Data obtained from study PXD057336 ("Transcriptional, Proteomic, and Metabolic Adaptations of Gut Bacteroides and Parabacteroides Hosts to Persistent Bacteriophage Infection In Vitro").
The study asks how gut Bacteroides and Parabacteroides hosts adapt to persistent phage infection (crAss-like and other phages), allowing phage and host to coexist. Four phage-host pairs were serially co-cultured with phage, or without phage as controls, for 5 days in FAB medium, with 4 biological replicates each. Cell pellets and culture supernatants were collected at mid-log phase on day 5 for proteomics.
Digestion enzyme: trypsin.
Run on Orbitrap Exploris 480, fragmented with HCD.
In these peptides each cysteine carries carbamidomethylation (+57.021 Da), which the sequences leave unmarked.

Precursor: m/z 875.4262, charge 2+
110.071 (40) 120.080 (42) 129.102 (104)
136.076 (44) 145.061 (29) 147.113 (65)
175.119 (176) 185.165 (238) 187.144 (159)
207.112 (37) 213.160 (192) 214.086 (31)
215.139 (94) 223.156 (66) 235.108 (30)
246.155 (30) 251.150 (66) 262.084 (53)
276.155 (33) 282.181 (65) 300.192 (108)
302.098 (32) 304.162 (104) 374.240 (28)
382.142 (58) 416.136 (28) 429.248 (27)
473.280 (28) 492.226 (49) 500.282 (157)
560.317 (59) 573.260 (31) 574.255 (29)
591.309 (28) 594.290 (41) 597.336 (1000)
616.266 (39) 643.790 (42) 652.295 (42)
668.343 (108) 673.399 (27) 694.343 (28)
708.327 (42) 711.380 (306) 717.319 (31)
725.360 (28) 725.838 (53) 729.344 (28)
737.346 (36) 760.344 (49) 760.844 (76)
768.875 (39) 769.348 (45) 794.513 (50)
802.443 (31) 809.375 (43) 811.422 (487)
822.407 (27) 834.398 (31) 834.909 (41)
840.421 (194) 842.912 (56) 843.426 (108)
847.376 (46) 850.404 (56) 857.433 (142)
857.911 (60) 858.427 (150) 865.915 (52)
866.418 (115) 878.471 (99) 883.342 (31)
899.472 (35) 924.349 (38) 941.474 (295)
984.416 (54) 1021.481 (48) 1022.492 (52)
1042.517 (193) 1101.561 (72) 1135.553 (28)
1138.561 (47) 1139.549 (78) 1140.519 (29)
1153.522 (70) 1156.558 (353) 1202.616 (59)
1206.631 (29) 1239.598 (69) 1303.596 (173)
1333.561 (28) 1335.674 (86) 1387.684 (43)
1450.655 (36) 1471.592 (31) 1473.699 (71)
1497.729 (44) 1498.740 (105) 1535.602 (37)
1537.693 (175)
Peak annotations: y1 +R 175.119, y2 +E 304.162, y4 +PV 500.282, y5 +P 597.336, y6 +N 711.380, y7 +E 840.421, y8 +T 941.474, y9 +T 1042.517, y10 +N 1156.558, y11 +M(+15.99) 1303.596, y11++ 652.295, y12 +F 1450.655, y12++ 725.838, y13 +S 1537.693, y13++ 769.348, b2 +IV 213.160, b3 +S 300.192, b5 +FM(+15.99) 594.290, b10 1153.522, y7-H2O 822.407, y11-CH4SO 1239.598, y11-NH3++ 643.790, y12-NH3++ 717.319, y13-CH4SO 1473.699, y13-H2O++ 760.344, y13-NH3++ 760.844, b3-H2O 282.181, b4-H2O 429.248, a2 185.165, p-CH4SO++ 843.426, p-H2O++ 866.418, int(SF-CO) 207.112, int(SF) 235.108, int(M(+15.99)N) 262.084, int(SFM(+15.99)) 382.142, immonium F 120.080
Best candidate: IVSFM(+15.99)NTTENPPVER
ID confidence: 0.99
Mods: oxidation on M5 | Molecular formula: C75H120N20O26S | Explained intensity: 56% | Cleavages seen: 12 of 14 | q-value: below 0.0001 | Neutral mass: 1748.838 Da